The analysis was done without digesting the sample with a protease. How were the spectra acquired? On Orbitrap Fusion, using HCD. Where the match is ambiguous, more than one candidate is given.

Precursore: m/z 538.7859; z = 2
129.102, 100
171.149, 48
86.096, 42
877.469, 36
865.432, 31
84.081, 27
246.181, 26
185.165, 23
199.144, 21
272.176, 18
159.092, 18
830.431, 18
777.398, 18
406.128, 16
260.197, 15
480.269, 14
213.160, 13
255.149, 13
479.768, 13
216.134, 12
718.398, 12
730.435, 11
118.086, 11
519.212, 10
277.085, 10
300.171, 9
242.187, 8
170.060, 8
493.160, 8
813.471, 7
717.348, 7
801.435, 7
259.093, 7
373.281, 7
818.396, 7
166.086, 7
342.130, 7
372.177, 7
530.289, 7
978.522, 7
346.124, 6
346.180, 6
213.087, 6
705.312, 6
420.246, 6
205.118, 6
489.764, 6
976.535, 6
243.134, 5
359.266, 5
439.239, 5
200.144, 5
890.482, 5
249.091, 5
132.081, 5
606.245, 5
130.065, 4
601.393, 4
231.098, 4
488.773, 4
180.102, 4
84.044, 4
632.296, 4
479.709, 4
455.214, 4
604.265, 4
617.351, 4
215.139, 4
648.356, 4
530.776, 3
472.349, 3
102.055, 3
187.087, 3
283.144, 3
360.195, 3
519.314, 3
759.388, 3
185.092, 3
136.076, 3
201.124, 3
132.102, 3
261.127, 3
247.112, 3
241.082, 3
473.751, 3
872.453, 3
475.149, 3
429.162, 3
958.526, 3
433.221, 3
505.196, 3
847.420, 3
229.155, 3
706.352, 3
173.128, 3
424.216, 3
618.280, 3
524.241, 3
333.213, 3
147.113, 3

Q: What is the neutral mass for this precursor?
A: First m/z − 1.00728, then × 2: 1075.557 Da.

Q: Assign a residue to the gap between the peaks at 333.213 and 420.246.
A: With a residue mass of 87.032, serine (S) matches the gap of 87.033.

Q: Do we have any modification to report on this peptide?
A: No, none.

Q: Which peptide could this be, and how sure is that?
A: WLEEVSKSV (0.99)

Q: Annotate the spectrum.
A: 84.04 immonium E-H2O; 84.08 immonium K-NH3; 86.10 immonium L/I; 102.06 immonium E; 118.09 y(1)+; 159.09 immonium W; 205.12 y(2)+; 272.18 a(2)+; 300.17 b(2)+; 333.21 y(3)+; 420.25 y(4)+; 519.31 y(5)+; 648.36 y(6)+; 759.39 y(7)-H2O+; 777.40 y(7)+; 872.45 b(7)+; 890.48 y(8)+
Likely co-fragmented peptide: VVM(ox)EELLKV/2 at m/z 538.31, with 199.14 b(2)+; 246.18 y(2)+; 346.18 b(3)+; 359.27 y(3)+; 472.35 y(4)+; 601.39 y(5)+; 604.27 b(5)+; 717.35 b(6)+; 730.44 y(6)+; 830.43 b(7)+; 877.47 y(7)+; 958.53 b(8)+; 976.54 y(8)+